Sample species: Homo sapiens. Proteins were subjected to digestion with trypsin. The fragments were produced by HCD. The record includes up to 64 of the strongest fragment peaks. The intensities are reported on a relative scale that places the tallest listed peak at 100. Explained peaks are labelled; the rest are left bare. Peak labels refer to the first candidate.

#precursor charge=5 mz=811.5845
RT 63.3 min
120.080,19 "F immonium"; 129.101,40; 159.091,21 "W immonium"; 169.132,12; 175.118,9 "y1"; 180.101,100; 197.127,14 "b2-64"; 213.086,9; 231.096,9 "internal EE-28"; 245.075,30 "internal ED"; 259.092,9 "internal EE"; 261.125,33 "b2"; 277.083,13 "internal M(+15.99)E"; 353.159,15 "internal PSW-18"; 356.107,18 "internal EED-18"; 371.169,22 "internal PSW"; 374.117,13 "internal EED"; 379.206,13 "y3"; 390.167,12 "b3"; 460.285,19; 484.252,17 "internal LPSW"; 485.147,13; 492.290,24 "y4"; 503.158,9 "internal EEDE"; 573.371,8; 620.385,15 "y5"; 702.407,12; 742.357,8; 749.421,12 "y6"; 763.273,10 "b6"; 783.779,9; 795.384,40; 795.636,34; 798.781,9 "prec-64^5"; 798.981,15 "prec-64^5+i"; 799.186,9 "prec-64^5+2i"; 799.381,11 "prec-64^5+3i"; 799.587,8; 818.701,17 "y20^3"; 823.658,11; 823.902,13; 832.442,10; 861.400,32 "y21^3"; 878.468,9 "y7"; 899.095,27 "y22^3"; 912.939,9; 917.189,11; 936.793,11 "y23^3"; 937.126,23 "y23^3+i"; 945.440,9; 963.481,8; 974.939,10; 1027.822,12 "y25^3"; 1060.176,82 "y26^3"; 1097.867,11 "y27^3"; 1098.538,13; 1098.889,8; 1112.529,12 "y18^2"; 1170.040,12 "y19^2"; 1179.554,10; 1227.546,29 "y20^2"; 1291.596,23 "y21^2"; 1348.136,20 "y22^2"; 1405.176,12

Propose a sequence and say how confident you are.
LM(+15.99)EEDELPSWIIKDDAEVERLTC(+57.02)EEEEEKIFGR
Assignment confidence: confident, 99%

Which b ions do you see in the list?
b2, b3 and b6.

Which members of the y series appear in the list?
y1, y3, y4, y5, y6, y7, y18, y19, y20, y21, y22, y23, y25, y26 and y27.